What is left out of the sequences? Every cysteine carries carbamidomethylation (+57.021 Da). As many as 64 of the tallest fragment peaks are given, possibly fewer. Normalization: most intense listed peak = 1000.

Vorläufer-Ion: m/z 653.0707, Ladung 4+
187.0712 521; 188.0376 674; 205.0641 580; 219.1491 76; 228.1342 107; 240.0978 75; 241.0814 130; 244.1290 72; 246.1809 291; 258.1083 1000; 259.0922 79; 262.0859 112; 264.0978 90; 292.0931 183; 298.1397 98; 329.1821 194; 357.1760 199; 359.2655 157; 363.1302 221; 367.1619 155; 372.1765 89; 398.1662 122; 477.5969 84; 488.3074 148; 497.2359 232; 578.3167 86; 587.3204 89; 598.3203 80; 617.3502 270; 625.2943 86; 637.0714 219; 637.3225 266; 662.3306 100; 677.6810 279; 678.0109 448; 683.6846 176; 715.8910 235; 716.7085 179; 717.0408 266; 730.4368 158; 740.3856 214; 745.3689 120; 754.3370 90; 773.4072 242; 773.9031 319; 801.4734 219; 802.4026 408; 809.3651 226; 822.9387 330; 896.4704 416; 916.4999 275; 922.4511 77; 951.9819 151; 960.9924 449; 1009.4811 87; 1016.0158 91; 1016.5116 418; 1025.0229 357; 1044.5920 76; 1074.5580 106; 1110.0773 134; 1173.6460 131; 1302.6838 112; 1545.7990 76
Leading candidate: GM(+15.99)GEAVQEFVDKEEKDAIEELVK
How sure: 99%
Modified residues: oxidation on M2 | Formula: C112H181N27O42S | Precursor error: -1.6 ppm | Matched intensity: 77% | Backbone bonds with an ion: 20 of 22 | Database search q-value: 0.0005 | Protein: Double-strand break repair protein MRE11 (MRE11, P49959) | Position in protein: 453-475 | Organism: Homo sapiens | Precursor neutral mass: 2608.254 Da
Matched peaks:
187.0712 521 [internal GE]; 188.0376 674 [unassigned]; 205.0641 580 [b2]; 219.1491 76 [unassigned]; 228.1342 107 [internal VQ]; 240.0978 75 [internal QE-H2O]; 241.0814 130 [internal EE-H2O]; 244.1290 72 [internal DK]; 246.1809 291 [y2]; 258.1083 1000 [internal QE]; 259.0922 79 [internal EE]; 262.0859 112 [b3]; 264.0978 90 [unassigned]; 292.0931 183 [unassigned]; 298.1397 98 [unassigned]; 329.1821 194 [unassigned]; 357.1760 199 [internal VQE]; 359.2655 157 [y3]; 363.1302 221 [unassigned]; 367.1619 155 [unassigned]; 372.1765 89 [internal IEE]; 398.1662 122 [b5-CH4SO]; 477.5969 84 [y12^3]; 488.3074 148 [y4]; 497.2359 232 [b6-CH4SO]; 578.3167 86 [y10-H2O^2]; 587.3204 89 [y10^2]; 598.3203 80 [unassigned]; 617.3502 270 [y5]; 625.2943 86 [b7-CH4SO]; 637.0714 219 [prec-CH4SO^4]; 637.3225 266 [prec-CH4SO^4 iso1]; 662.3306 100 [unassigned]; 677.6810 279 [unassigned]; 678.0109 448 [unassigned]; 683.6846 176 [y17^3]; 715.8910 235 [y12^2]; 716.7085 179 [y18^3]; 717.0408 266 [y18^3 iso1]; 730.4368 158 [y6]; 740.3856 214 [y19^3]; 745.3689 120 [unassigned]; 754.3370 90 [b8-CH4SO]; 773.4072 242 [y13^2]; 773.9031 319 [y13^2 iso1]; 801.4734 219 [y7]; 802.4026 408 [y21^3]; 809.3651 226 [unassigned]; 822.9387 330 [y14^2]; 896.4704 416 [y15^2]; 916.4999 275 [y8]; 922.4511 77 [unassigned]; 951.9819 151 [y16-H2O^2]; 960.9924 449 [y16^2]; 1009.4811 87 [unassigned]; 1016.0158 91 [y17-H2O^2]; 1016.5116 418 [y17-NH3^2]; 1025.0229 357 [y17^2]; 1044.5920 76 [y9]; 1074.5580 106 [y18^2]; 1110.0773 134 [y19^2]; 1173.6460 131 [y10]; 1302.6838 112 [y11]; 1545.7990 76 [y13]

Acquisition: Sample source (organism): Homo sapiens. Recorded for this sample: material: purified recombinant MRN complex with ATM and DNA; strain: Expi293F (expression host); treatment: BS3 crosslinking with 80 bp dsDNA, ATP and ATM; extract: in-gel trypsin digest. Digestion protease: trypsin. Analysis was carried out on Orbitrap Exploris 480. Multiply charged fragments may be listed at their singly charged m/z, since the data were charge-deconvoluted.